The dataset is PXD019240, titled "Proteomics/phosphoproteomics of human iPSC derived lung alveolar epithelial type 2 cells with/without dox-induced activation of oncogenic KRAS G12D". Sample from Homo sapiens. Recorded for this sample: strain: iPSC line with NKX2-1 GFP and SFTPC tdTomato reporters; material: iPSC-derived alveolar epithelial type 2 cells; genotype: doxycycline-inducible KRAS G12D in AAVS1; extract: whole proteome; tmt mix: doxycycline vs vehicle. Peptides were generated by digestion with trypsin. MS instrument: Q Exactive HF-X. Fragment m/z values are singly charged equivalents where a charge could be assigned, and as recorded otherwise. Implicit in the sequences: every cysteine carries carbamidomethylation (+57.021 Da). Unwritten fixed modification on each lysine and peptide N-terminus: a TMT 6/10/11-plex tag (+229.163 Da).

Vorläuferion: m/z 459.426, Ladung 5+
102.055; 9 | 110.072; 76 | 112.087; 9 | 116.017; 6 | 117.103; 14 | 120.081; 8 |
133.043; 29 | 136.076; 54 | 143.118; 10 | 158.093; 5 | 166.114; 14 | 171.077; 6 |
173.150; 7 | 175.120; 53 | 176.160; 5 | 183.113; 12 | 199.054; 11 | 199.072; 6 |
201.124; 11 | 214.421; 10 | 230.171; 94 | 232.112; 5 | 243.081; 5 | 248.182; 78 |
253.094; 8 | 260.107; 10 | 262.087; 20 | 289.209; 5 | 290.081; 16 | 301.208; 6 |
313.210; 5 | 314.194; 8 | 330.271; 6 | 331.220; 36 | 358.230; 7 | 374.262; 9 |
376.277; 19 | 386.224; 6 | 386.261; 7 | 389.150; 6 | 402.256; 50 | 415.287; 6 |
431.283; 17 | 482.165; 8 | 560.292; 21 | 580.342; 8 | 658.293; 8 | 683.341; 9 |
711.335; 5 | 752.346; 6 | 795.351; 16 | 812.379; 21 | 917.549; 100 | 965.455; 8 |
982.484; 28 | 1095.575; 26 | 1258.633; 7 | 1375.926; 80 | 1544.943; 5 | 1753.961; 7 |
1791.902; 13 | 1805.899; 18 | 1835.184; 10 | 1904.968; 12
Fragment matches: 230.171 -> whole tag, 110.072 -> imm(H), 136.076 -> imm(Y), 175.120 -> y_1, 331.220 -> y_2, 133.043 -> imm(C(cam)), 982.484 -> y_8, 1095.575 -> y_9, 812.379 -> y_6, 560.292 -> y_4, 795.351 -> y_6-17, 166.114 -> y_2(2+), 112.087 -> imm(R-17), 102.055 -> imm(E), 965.455 -> y_8-17, 482.165 -> internal-HDND, 658.293 -> y_5-17, 314.194 -> y_2-17, 1258.633 -> y_10, 389.150 -> internal-CEV, 313.210 -> y_2-18, 158.093 -> y_1-17
Hits:
1) VCEVCSAYLGLHDNDRR: 0.90
Mods: only the fixed ones | Calculated mass: 2292.0942 Da | Intensity explained: 45% | Backbone bonds with an ion: 7 of 16 | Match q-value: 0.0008 | Precursor neutral mass: 2292.094 Da | Residues whose order the peaks leave open: V1-A7, G10-L11, H12-D13, N14-D15